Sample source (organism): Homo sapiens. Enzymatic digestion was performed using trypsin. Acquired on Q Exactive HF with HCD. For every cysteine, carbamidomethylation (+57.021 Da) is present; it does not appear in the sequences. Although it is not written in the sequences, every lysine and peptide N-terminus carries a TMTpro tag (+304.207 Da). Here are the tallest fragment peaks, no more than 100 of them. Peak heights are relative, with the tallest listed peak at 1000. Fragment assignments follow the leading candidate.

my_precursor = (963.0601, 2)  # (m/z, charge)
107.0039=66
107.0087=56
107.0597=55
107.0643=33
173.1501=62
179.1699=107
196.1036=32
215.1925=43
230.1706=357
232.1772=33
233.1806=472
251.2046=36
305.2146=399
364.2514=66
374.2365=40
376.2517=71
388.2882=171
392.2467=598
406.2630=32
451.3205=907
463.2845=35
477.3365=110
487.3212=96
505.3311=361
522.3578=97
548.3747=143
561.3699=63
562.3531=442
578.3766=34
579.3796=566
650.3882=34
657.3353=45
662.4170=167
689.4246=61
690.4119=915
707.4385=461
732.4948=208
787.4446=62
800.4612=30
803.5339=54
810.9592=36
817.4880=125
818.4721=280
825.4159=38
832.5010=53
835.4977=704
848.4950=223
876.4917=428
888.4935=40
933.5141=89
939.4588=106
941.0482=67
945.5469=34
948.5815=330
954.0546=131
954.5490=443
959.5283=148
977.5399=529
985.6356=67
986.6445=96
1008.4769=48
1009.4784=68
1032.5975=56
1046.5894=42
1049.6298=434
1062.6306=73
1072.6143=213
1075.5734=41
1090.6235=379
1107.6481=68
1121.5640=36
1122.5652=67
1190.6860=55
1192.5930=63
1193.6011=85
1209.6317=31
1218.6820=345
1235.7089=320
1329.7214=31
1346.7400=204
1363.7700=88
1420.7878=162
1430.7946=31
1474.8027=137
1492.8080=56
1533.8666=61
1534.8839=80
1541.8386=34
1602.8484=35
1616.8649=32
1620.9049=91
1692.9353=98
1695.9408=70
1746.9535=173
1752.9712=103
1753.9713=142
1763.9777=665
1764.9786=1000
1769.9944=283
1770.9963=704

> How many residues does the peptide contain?
Number of residues: 11.

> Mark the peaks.
451.3205 = y1+ +K, 579.3796 = y2+ +Q, 707.4385 = y3+ +Q, 835.4977 = y4+ +Q, 948.5815 = y5+ +I, 1049.6298 = y6+ +T, 1235.7089 = y7+ +W, 1363.7700 = y8+ +Q, 1420.7878 = y9+ +G, 1533.8666 = y10+ +L, 392.2467 = b1+ +S, 505.3311 = b2+ +L, 562.3531 = b3+ +G, 690.4119 = b4+ +Q, 876.4917 = b5+ +W, 977.5399 = b6+ +T, 1090.6235 = b7+ +I, 1218.6820 = b8+ +Q, 1346.7400 = b9+ +Q, 1474.8027 = b10+ +Q, 561.3699 = y2-H2O+, 689.4246 = y3-H2O+, 817.4880 = y4-H2O+, 818.4721 = y4-NH3+, 1032.5975 = y6-NH3+, 487.3212 = b2-H2O+, 959.5283 = b6-H2O+, 1072.6143 = b7-H2O+, 1329.7214 = b9-NH3+, 364.2514 = a1+, 477.3365 = a2+, 662.4170 = a4+, 848.4950 = a5+, 1062.6306 = a7+, 1190.6860 = a8+, 954.0546 = prec-H2O++, 954.5490 = prec-NH3++, 305.2146 = tag ion

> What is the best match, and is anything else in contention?
SLGQWTIQQQK - 99%

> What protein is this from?
Protein mono-ADP-ribosyltransferase PARP9 (PARP9, Q8IXQ6), residues 622 to 632.

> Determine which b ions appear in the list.
b1, b2, b3, b4, b5, b6, b7, b8, b9 and b10.

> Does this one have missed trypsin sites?
No, none.